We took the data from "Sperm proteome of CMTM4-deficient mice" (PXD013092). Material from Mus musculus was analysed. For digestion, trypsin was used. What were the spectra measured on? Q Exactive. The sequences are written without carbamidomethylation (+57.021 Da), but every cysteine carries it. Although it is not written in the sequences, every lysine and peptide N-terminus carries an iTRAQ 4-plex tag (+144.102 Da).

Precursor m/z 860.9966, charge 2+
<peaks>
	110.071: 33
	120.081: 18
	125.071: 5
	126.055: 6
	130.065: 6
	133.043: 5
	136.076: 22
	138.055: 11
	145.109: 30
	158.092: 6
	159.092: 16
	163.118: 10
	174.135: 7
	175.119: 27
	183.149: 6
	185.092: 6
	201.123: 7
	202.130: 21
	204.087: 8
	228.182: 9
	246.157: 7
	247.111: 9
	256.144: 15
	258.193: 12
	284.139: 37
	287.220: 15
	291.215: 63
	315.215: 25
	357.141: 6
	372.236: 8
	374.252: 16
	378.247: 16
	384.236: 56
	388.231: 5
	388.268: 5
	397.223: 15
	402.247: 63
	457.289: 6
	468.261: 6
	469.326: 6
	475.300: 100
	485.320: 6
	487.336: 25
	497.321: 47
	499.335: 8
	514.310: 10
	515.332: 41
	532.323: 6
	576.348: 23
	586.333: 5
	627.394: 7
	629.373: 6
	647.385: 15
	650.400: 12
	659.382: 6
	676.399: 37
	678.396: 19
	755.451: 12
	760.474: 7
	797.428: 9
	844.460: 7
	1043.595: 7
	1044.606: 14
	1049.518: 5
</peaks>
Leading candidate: GLSLYPWIATPSK (secure, 99%)
Modified residues: only the fixed ones | Molecular formula: C77[13C]6H129N17[15N]2O20 | Calculated monoisotopic mass: 1719.9803 Da | Error: -1.0 ppm | Explained intensity: 68% | Bonds covered: 11 of 12 | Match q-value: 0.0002 | Species: Mus musculus
Explained peaks: imm. Y 136.076, tag ion 145.109, imm. W 159.092, a1 174.135, int PS 185.092, int LS 201.123, b1 202.130, int PW-CO 256.144, int PW 284.139, a2 287.220, y1 291.215, b2 315.215, a3 374.252, y2 378.247, b3-H2O 384.236, int PWI 397.223, b3 402.247, y3-H2O 457.289, int PWIA 468.261, y3 475.300, a4 487.336, b4-H2O 497.321, b4 515.332, y4 576.348, y5-H2O 629.373, y5 647.385, a5 650.400, b5 678.396, y6 760.474, y8 1043.595